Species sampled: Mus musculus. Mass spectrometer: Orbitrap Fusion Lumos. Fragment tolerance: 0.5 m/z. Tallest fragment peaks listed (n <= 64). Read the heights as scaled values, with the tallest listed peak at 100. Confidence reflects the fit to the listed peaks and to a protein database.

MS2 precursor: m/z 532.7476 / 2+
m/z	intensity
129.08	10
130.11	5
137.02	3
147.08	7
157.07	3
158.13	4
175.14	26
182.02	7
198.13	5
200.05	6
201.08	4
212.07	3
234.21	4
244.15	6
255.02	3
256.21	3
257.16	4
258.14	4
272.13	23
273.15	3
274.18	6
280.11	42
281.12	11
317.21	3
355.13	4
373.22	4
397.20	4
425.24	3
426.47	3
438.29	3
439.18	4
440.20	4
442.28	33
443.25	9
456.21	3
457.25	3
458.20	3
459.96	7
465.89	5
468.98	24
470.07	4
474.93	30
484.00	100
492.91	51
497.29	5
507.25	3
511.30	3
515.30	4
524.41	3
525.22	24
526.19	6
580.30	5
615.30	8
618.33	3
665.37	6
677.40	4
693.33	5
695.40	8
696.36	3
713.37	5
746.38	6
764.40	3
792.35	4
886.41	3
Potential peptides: no peptide assigned